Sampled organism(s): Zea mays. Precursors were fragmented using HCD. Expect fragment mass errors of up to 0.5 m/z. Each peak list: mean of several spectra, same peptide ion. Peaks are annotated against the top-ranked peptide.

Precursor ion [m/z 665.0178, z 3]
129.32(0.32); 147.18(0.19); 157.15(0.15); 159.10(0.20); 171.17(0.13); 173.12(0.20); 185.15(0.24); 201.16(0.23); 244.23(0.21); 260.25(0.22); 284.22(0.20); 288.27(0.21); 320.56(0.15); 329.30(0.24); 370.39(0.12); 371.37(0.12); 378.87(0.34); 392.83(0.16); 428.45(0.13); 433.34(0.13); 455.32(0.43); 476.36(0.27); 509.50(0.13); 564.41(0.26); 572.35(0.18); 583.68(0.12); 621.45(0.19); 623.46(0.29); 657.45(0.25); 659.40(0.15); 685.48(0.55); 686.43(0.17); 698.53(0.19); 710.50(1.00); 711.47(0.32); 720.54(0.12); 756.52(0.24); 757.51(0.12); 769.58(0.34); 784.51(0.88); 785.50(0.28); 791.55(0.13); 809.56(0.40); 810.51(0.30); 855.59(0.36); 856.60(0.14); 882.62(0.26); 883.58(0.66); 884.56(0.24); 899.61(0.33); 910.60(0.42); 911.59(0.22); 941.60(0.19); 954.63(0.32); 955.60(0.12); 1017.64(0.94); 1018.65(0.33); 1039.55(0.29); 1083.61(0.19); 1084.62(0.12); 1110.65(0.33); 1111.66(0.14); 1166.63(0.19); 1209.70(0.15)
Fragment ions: 147.18 [y(1)] | 260.25 [y(2)] | 476.36 [y(4)] | 623.46 [y(5)] | 710.50 [y(6)] | 809.56 [y(7)] | 910.60 [y(8)] | 1039.55 [y(9)] | 1110.65 [y(10)] | 1209.70 [y(11)] | 572.35 [b(4)] | 685.48 [b(5)] | 784.51 [b(6)] | 392.83 [b(6)++] | 883.58 [b(7)] | 954.63 [b(8)] | 1083.61 [b(9)] | 371.37 [y(3)-H2O] | 791.55 [y(7)-H2O] | 284.22 [b(2)-H2O] | 657.45 [a(5)] | 756.52 [a(6)] | 855.59 [a(7)] | 659.40 [prec-H2O+++] | 159.10 [imm. W] | 686.43 [b(5) M+1] | 785.50 [b(6) M+1] | 884.56 [b(7) M+1] | 911.59 [y(8) M+1] | 955.60 [b(8) M+1] | 1084.62 [b(9) M+1] | 1111.66 [y(10) M+1]
Proposed peptide: WDRNIVVAETVSFSELK (99%)
PTMs: none; Matched intensity: 55%; Bonds covered: 12 of 16; Protein's organism: Zea mays